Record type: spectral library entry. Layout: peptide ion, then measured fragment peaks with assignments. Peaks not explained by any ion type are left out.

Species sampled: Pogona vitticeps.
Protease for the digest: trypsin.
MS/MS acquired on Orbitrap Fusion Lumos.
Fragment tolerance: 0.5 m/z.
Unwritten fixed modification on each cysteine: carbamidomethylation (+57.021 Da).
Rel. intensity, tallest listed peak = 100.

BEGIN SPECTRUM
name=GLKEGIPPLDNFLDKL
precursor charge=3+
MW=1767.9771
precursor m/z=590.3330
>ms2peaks
586.6 / 100 (y10(2+))
598.4 / 95 (b6)
1074.6 / 85 (y9)
348.5 / 49 (b7(2+))
864.5 / 43 (y7)
428.3 / 36 (b4)
580.4 / 32 (b6-H2O)
977.6 / 31 (y8)
570.4 / 29 (a6)
488.4 / 24 (y4)
749.4 / 23 (y6)
485.3 / 22 (b5)
375.2 / 21 (y3)
695.4 / 17 (b7)
1171.7 / 15 (y10)
635.5 / 14 (y5)
260.3 / 14 (y2)
1057.6 / 13 (y9-NH3)
END SPECTRUM
Certainty: 99%

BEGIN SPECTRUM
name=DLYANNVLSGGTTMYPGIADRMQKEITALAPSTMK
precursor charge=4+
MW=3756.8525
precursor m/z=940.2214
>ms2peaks
1079.8 / 100 (y20(2+))
1161.4 / 42 (y21(2+) or y11)
1428.5 / 34 (y27(2+))
990.6 / 29 (b9)
952.7 / 22 (y27(3+))
1484.6 / 17 (y28(2+))
563.3 / 15 (y5)
790.5 / 14 (b7)
1356.4 / 12 (y25(2+))
720.2 / 11 (y20(3+))
634.4 / 11 (y6)
1031.4 / 10 (y19(2+))
229.1 / 9 (b2)
818.5 / 9 (y8)
774.7 / 9 (y21(3+) or y14(2+))
1384.8 / 9 (y26(2+))
910.5 / 8 (y16(2+))
747.6 / 8 (y7)
1419.3 / 8 (y27-H2O(2+))
691.5 / 7 (b6)
1015.5 / 7 (y10-NH3)
674.3 / 7 (b6-NH3)
392.2 / 7 (b3)
201.2 / 6 (a2)
END SPECTRUM
Certainty: 99%

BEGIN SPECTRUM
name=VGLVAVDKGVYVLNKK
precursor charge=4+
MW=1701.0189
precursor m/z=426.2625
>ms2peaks
667.6 / 100 (y12(2+))
717.1 / 44 (y13(2+))
920.6 / 42 (y8)
582.6 / 42 (y10(2+))
632.0 / 39 (y11(2+))
502.4 / 32 (y4)
764.5 / 26 (y6)
389.4 / 20 (y3)
270.2 / 19 (b3)
601.5 / 18 (y5)
1163.6 / 17 (y10)
714.4 / 15 (b14(2+))
422.3 / 14 (b5-H2O)
478.7 / 13 (y13(3+))
839.5 / 13 (b9)
END SPECTRUM
Certainty: 99%

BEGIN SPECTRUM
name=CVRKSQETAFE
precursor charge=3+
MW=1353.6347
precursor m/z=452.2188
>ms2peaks
530.9 / 100 (b9(2+))
495.4 / 41 (b8(2+))
295.0 / 33 (y2)
888.5 / 26 (b7)
444.9 / 26 (b7(2+))
604.4 / 26 (b10(2+))
416.0 / 24 (b3)
759.5 / 18 (b6)
544.3 / 14 (b4)
548.3 / 13 (y9(2+))
END SPECTRUM
Certainty: 99%